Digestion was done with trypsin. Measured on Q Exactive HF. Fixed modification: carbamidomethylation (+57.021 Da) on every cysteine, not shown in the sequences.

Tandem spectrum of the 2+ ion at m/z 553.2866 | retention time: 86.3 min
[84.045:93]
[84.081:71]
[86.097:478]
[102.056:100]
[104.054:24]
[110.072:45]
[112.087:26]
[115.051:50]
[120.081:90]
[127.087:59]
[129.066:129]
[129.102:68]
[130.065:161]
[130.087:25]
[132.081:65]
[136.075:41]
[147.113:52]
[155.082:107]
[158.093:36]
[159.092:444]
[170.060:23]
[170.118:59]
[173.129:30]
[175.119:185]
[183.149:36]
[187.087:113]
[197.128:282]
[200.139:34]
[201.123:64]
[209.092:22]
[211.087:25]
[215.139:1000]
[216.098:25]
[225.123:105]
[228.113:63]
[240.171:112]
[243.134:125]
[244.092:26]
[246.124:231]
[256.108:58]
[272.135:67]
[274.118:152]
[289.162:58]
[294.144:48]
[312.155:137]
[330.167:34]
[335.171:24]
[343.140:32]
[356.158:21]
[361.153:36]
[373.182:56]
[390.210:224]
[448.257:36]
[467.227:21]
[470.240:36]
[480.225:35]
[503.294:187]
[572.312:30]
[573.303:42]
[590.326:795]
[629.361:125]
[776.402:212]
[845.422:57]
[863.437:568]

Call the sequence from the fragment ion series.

The precursor at m/z 553.2866, charge 2+, has a neutral mass of 1104.559 Da.

We read the y series from the C-terminus, starting from water plus a proton (19.018):
y1 175.119: +156.101 = R
y2 289.162: +114.043 = N
y3 390.210: +101.048 = T
y4 503.294: +113.084 = L/I
y5 590.326: +87.032 = S
y6 776.402: +186.076 = W
y7 863.437: +87.035 = S
How far from the last y ion to MH+? 242.13 = a gap (could be E + L/I, or K + N, in either order)

The b ions, taken from the N-terminus, build up from a proton (1.007):
b2 243.134: +242.127 = a gap (could be E + L/I, or K + N, in either order)
b3 330.167: +87.033 = S

Together the steps give [242.127]SWSLTNR, with each open stretch written as its mass. Each L may be isoleucine.

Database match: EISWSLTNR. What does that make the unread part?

The gap of 242.127 is EI, calculated 242.127.
The whole peptide comes to 1104.556 Da, against 1104.559 measured.

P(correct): 99%
Peak labels: immonium E-H2O (84.045) | immonium L/I (86.097) | a1 (102.056) | immonium R-NH3 (112.087) | y1-NH3 (158.093) | immonium W (159.092) | internal-IS-CO (173.129) | y1 (175.119) | internal-IS (201.123) | a2 (215.139) | internal-TN (216.098) | b2-H2O (225.123) | b2 (243.134) | internal-SW-CO (246.124) | internal-SW-H2O (256.108) | y2-NH3 (272.135) | internal-SW (274.118) | y2 (289.162) | b3-H2O (312.155) | b3 (330.167) | internal-SWS-H2O (343.140) | internal-SWS (361.153) | y3-NH3 (373.182) | y3 (390.210) | y4 (503.294) | y5-H2O (572.312) | y5-NH3 (573.303) | y5 (590.326) | y6 (776.402) | y7-H2O (845.422) | y7 (863.437)